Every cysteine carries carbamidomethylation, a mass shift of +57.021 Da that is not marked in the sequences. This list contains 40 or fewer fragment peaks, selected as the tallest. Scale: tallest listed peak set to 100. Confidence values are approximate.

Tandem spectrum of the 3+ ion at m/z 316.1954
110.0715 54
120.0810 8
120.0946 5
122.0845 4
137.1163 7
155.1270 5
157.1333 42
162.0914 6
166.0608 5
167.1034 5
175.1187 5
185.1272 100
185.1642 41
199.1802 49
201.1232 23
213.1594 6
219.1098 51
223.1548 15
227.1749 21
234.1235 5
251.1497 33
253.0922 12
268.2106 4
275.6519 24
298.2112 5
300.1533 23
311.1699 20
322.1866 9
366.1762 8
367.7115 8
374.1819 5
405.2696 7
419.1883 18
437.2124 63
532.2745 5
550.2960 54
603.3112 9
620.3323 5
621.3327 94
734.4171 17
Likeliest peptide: VLLALHDR(+10.01) - secure
Modifications: a heavy SILAC label on R8; Error: +0.9 ppm; Explained intensity: 80%; Backbone bonds with an ion: 6 of 7; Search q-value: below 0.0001
Identified fragments: 110.0715 -> imm H | 185.1272 -> y1 | 185.1642 -> a2 | 199.1802 -> internal LL-CO | 213.1594 -> b2 | 219.1098 -> y3++ | 223.1548 -> internal LH-CO | 227.1749 -> internal LL | 251.1497 -> internal LH | 253.0922 -> internal HD | 275.6519 -> y4++ | 298.2112 -> internal LLA | 300.1533 -> y2 | 311.1699 -> y5++ | 322.1866 -> internal ALH | 366.1762 -> internal LHD | 367.7115 -> y6++ | 437.2124 -> y3 | 550.2960 -> y4 | 621.3327 -> y5 | 734.4171 -> y6

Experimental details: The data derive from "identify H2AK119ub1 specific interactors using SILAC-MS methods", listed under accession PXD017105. Biological source: Homo sapiens. The study seeks nuclear proteins that bind specifically to nucleosomes carrying H2A lysine 119 monoubiquitination. Immobilised unmodified H2A or H2AK119ub1 mononucleosomes were incubated with SILAC light or heavy 293T nuclear extracts, and the pull-downs were combined and analysed in forward and label-swapped reverse experiments, each in duplicate. Sample conditions: strain: HEK293T; material: nuclear extract pull-down; extract: mononucleosome pull-down, in-gel digest; bait: H2AK119ub1 mononucleosome and unmodified H2A mononucleosome mixed. Cleaved with trypsin. Acquired on Q Exactive with HCD.